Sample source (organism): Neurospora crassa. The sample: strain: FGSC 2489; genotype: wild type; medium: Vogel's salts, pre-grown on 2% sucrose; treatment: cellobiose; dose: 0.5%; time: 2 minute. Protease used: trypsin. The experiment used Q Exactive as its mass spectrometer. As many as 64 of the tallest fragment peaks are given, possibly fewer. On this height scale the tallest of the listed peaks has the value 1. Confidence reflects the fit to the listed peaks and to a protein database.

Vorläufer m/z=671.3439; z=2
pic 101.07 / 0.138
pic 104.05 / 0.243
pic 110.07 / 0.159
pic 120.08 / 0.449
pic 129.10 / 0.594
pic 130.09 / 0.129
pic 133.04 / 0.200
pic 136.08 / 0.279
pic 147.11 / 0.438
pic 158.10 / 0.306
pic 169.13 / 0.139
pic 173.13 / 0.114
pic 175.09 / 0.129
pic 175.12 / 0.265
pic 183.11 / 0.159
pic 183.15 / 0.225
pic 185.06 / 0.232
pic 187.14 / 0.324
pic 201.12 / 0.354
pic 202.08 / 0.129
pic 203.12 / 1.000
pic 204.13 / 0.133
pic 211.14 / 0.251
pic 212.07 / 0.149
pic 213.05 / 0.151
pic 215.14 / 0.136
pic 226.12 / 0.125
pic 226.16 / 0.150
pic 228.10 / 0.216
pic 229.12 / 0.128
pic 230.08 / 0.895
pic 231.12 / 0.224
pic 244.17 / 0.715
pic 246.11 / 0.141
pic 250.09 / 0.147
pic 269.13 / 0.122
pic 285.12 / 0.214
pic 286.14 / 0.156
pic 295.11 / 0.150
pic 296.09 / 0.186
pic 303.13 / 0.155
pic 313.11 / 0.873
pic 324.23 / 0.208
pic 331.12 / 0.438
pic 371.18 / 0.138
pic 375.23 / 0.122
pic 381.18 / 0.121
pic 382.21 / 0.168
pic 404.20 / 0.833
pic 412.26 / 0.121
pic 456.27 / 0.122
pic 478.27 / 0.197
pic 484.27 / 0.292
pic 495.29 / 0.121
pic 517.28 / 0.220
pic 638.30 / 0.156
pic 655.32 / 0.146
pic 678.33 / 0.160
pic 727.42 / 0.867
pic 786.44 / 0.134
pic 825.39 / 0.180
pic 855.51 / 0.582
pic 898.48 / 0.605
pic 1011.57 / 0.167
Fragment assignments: {"b2+": 230.08, "b3-H2O+": 313.11, "y6+": 727.42, "y3+": 404.20, "y2+": 244.17, "y8+": 898.48, "y1-H2O+": 129.10, "y1+": 147.11, "b3+": 331.12, "y4+": 517.28, "int PLL": 324.23, "imm C(cam)": 133.04, "y9+": 1011.57, "a3+": 303.13, "b2-NH3+": 213.05, "y2-H2O+": 226.16, "b2-H2O+": 212.07, "int LC[Carbamidomethyl]P": 371.18, "a2+": 202.08, "y1-NH3+": 130.09, "int GNP": 269.13}
Match: DNTLGNPLLC[Carbamidomethyl]PK
ID confidence: very high, 99%
Lower-ranked matches: none in contention
Modified residues: carbamidomethylation on C10 | Molecular formula: C57H96N16O19S | Error: -1.9 ppm | Bonds covered: 8 of 11 | Source protein: Mitochondrial-processing peptidase subunit alpha (mpp, P23955) | Residues: 198-209 | Protein's organism: Neurospora crassa | Measured neutral mass: 1340.673 Da | Order not fixed by the main ion series: D1-N2, G5-N6, P7-L8